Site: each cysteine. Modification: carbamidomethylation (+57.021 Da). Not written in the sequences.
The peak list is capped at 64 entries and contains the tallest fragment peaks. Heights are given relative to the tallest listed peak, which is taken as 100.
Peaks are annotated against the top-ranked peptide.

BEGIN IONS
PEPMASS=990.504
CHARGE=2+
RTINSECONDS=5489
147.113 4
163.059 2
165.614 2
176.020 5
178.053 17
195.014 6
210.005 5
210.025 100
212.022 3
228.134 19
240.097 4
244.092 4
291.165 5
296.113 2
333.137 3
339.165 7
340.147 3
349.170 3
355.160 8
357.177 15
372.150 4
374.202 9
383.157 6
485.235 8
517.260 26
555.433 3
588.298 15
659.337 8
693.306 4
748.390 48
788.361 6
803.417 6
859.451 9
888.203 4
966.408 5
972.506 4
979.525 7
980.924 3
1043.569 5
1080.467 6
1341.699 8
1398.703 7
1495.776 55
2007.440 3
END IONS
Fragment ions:
147.113 → y1+
291.165 → y3+
517.260 → y5+
588.298 → y6+
659.337 → y7+
859.451 → y9+
1043.569 → y11+
1341.699 → y14+
1495.776 → y16+
748.390 → y16++
228.134 → b2+
357.177 → b3+
485.235 → b4+
803.417 → y17-H2O++
339.165 → b3-H2O+
340.147 → b3-NH3+
244.092 → int. NE
355.160 → int. EQP
372.150 → int. NEQ
Match: INEQPGPSNALSLAAPEGSK
Confidence: 0.99
Modifications: none
Formula: C84H138N24O31
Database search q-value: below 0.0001
Neutral mass: 1978.993 Da

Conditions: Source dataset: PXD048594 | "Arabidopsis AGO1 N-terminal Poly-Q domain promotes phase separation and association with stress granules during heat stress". Biological source: Arabidopsis thaliana. Conditions of this sample: material: seedlings, GFP immunoprecipitate. Proteolytic enzyme: trypsin. MS/MS acquired on Q Exactive Plus.